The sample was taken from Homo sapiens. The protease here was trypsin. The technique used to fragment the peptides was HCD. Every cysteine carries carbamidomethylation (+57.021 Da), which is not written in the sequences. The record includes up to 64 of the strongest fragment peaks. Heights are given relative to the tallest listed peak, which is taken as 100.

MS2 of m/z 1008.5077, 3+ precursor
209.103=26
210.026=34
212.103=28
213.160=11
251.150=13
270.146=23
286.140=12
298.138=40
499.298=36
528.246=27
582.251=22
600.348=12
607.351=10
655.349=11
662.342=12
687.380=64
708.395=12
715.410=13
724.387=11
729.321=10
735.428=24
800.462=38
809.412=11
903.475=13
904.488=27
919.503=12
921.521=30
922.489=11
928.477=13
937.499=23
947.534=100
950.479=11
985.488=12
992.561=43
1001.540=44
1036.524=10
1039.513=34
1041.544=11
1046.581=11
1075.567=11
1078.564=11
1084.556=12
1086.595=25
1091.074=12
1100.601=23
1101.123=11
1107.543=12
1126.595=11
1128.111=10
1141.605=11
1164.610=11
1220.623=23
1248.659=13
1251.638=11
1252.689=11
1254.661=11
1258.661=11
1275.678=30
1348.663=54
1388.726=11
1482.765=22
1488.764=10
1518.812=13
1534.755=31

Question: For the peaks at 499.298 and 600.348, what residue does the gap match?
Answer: Spacing 101.050 -> threonine (T), residue mass 101.048.

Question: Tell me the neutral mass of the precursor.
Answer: In daltons, 3022.501, from (m/z − 1.00728) × 3.

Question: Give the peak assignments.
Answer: y4 = 499.298 | y5 = 600.348 | y6 = 687.380 | y7 = 800.462 | y8 = 947.534 | y11 = 1275.678 | b6 = 582.251 | b7 = 729.321 | b11 = 1107.543 | b12 = 1220.623 | b13 = 1348.663 | b14 = 1534.755 | y11-17 = 1258.661 | y22-17^2 = 1248.659 | int(STP) = 286.140

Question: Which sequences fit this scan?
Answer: [Gln->pyro-Glu]-QLNGDAFIGHALQWTLDNVFLSTPNLR, very likely, 90%

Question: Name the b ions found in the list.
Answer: b6, b7, b11, b12, b13 and b14.

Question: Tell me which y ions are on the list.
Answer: y4, y5, y6, y7, y8 and y11.

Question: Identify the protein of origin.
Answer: Collagen alpha-6(VI) chain (COL6A6, A6NMZ7), residues 2054 to 2080.

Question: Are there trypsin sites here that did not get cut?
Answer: No site was missed.